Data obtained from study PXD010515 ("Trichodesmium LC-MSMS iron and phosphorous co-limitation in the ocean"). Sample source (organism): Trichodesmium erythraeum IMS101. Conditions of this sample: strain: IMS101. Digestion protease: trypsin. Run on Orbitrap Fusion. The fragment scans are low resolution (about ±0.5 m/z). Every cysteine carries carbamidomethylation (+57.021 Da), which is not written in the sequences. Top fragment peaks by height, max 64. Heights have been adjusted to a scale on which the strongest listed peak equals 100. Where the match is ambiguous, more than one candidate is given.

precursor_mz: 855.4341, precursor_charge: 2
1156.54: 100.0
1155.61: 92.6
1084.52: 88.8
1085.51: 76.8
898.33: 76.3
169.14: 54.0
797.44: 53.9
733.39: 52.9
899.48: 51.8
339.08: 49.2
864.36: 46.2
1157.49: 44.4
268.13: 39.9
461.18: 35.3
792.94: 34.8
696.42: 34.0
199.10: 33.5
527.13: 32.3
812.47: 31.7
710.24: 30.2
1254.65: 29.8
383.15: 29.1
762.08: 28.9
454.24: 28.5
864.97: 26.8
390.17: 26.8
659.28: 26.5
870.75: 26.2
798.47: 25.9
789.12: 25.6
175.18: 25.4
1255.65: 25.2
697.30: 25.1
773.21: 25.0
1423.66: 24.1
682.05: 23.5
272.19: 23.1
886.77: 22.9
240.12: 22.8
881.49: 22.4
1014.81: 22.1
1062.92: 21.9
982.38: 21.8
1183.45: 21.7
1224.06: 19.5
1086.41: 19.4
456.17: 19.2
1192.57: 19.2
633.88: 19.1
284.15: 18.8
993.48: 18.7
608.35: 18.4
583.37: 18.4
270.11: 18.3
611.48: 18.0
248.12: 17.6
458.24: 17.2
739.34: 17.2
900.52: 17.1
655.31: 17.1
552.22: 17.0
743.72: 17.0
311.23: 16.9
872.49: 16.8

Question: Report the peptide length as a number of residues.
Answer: 16 amino acid residues.

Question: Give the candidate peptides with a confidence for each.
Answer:
* DTAPAVAWTTIEAAHR, 99%

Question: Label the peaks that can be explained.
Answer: 1155.61 = y10, 1084.52 = y9, 1085.51 = y9 iso1, 898.33 = y8, 797.44 = y7, 899.48 = y8 iso1, 696.42 = y6, 199.10 = b2-H2O, 812.47 = b8, 1254.65 = y11, 383.15 = y3, 454.24 = y4, 798.47 = y7 iso1, 175.18 = y1, 1255.65 = y11 iso1, 456.17 = b5, 608.35 = b7-H2O, 583.37 = y5, 270.11 = b3-H2O

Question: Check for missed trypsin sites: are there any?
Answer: Missed sites: 0.

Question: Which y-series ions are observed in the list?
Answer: y1, y3, y4, y5, y6, y7, y8, y9, y10 and y11.

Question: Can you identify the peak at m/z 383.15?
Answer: For m/z 383.15, the assignment is y3: the last 3 residues (AHR), charge 1+.